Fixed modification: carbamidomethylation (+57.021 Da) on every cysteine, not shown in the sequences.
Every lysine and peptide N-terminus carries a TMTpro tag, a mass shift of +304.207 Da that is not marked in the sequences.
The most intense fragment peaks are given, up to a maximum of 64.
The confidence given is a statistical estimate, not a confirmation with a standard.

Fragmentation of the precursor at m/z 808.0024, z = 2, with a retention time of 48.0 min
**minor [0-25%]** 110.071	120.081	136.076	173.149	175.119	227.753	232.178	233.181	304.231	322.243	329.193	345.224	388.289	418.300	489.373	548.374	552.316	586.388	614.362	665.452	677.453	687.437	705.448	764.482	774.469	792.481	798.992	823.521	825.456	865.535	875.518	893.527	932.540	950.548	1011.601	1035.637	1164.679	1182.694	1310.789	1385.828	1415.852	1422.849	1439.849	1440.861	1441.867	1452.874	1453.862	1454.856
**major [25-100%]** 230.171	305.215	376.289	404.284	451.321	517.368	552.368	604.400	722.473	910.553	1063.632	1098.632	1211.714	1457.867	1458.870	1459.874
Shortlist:
* VLSTSTGLTK (confidence 0.99)
Modifications: only the fixed ones; Calculated mass: 1613.9849 Da; Precursor error: +3.3 ppm; Matched intensity: 62%; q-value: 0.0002; Protein match: RNA-binding protein 26 (RBM26, Q5T8P6); Position in protein: 687-696; Organism: Homo sapiens; Neutral mass: 1613.990 Da; Stretches of unproven order: none
Fragment annotation: cleaved tag = 305.215, a1 = 376.289, b1 = 404.284, y1 = 451.321, a2 = 489.373, b2 = 517.368, y2 = 552.368, b3-H2O = 586.388, b3 = 604.400, y3 = 665.452, a4 = 677.453, b4-H2O = 687.437, b4 = 705.448, y4 = 722.473, a5 = 764.482, b5-H2O = 774.469, b5 = 792.481, p-H2O++ = 798.992, y5 = 823.521, a6 = 865.535, b6-H2O = 875.518, b6 = 893.527, y6 = 910.553, b7-H2O = 932.540, b7 = 950.548, y7 = 1011.601, a8 = 1035.637, b8 = 1063.632, y8 = 1098.632, b9 = 1164.679, y9 = 1211.714

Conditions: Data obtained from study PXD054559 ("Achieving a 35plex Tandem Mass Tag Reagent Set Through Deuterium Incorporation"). The sample was prepared from Homo sapiens. The enzyme used for digestion was trypsin. Fragmented by HCD.